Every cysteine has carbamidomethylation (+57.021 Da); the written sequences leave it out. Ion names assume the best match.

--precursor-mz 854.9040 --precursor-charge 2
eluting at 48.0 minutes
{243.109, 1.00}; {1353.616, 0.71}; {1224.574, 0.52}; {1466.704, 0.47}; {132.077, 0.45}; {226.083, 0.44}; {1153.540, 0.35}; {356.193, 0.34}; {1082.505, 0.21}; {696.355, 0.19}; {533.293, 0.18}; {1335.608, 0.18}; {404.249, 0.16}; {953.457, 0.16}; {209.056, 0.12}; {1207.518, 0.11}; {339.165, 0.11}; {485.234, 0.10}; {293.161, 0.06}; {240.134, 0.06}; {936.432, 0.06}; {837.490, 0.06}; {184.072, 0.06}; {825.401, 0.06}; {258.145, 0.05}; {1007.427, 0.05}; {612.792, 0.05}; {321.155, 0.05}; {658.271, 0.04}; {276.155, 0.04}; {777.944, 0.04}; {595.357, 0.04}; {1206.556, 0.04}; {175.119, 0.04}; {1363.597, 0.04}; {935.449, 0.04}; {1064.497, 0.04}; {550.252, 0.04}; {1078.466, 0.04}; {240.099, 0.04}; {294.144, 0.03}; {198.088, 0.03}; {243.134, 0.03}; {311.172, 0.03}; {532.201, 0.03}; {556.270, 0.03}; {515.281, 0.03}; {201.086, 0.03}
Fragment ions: y2 = 276.155; y3 = 404.249; y4 = 533.293; y5 = 696.355; y6 = 825.401; y7 = 953.457; y8 = 1082.505; y9 = 1153.540; y10 = 1224.574; y10^2 = 612.792; y11 = 1353.616; y12 = 1466.704; b2 = 243.109; b3 = 356.193; b4 = 485.234; b5 = 556.270; y2-18 = 258.145; y4-18 = 515.281; y7-18 = 935.449; y7-17 = 936.432; y8-18 = 1064.497; y10-18 = 1206.556; y11-18 = 1335.608; b2-17 = 226.083; b3-17 = 339.165; EA internal = 201.086; IE internal = 243.134; EYEK internal = 550.252
Ranking:
  NQIEAAEQEYEKEK | 0.99
Modified residues: none; Calculated mass: 1707.7952 Da; Error: -1.0 ppm; Share of listed intensity explained: 80%; Bonds covered: 11 of 13; Source protein: RuBisCO large subunit-binding protein subunit beta, chloroplastic (KK1_014420, A0A151SW31); Location: 402-415; Species: Cajanus cajan

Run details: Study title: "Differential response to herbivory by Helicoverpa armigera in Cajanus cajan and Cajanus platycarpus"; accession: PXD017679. Sample origin: Cajanus cajan. Sample details: material: leaf. The peptides come from proteins digested with trypsin. Data acquired on Q Exactive HF.